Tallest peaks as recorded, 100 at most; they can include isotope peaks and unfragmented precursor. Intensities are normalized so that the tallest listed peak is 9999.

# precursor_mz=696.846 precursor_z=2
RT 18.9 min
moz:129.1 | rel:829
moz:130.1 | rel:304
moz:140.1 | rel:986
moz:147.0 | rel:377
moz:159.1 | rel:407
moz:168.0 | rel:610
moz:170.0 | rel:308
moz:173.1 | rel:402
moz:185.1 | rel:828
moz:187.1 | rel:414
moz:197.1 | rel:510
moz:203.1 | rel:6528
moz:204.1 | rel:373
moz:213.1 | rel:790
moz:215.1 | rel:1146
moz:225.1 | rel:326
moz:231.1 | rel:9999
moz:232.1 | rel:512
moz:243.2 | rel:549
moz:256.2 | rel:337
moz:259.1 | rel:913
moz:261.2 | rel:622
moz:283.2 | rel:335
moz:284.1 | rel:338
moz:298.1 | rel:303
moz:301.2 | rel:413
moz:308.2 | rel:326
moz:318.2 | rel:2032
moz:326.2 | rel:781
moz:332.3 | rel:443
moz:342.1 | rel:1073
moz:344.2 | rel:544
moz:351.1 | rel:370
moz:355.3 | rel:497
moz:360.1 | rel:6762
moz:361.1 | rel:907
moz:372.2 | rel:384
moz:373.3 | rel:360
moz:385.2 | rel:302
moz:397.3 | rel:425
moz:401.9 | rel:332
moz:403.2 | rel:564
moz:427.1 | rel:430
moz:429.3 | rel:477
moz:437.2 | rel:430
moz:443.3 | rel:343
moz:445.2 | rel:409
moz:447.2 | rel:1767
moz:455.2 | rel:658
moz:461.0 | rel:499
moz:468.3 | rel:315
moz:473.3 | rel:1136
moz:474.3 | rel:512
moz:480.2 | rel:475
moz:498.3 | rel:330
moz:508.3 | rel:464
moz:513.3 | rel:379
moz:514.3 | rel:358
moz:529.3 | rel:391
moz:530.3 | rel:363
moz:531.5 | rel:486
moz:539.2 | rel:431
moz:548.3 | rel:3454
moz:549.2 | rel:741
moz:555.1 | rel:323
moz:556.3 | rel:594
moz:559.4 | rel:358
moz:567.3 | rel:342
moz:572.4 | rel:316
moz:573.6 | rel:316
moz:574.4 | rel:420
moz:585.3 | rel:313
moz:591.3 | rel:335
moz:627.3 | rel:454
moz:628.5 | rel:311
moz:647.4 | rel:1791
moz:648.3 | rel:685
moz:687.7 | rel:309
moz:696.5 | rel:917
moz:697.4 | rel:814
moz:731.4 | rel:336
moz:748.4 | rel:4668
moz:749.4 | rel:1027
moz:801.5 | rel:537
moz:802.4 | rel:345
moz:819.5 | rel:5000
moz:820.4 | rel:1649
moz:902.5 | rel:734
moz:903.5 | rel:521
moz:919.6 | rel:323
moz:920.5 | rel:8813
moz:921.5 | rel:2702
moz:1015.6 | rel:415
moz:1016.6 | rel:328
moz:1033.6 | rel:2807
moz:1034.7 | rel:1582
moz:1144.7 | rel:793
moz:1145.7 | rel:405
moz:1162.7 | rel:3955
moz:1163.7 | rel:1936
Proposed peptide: TEELTATVTEGNK
Probability: 0.99
Elemental formula: C57H97N15O25
Share of listed intensity explained: 75%
Bonds covered: 10 of 12
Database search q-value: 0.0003
Residues whose order the peaks leave open: T1-E2, N12-K13
Peaks accounted for:
y2 261.2
y3 318.2
y4 447.2
y5 548.3
y6 647.4
y7 748.4
y8 819.5
y9 920.5
y10 1033.6
y11 1162.7
b2 231.1
b3 360.1
b4 473.3
b5 574.4
y1-H2O 129.1
y2-H2O 243.2
y3-NH3 301.2
y4-H2O 429.3
y7-NH3 731.4
y8-H2O 801.5
y9-H2O 902.5
y10-H2O 1015.6
y11-H2O 1144.7
b2-H2O 213.1
b3-H2O 342.1
b4-H2O 455.2
b5-H2O 556.3
b6-H2O 627.3
a2 203.1
a3 332.3
a4 445.2
b3 isotope 361.1
y5 isotope 549.2
y6 isotope 648.3
y7 isotope 749.4
y8 isotope 820.4
y9 isotope 921.5
y10 isotope 1034.7
y11 isotope 1163.7

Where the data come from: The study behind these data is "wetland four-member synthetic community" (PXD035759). Conditions of this sample: organism: Ruminiclostridium cellulolyticum + Desulfovibrio vulgaris + Methanospirillum hungatei + Methanosaeta concilii; strain: H10 + Hildenborough + JF-1 + GP6; material: cells (quad-culture cell pellet); medium: modified VM medium with 10 g/L cellulose. The proteins were cleaved with trypsin. Mass spectrometer LTQ Orbitrap Elite, fragmentation HCD. Fragments were measured at unit resolution, so match them within 0.5 m/z.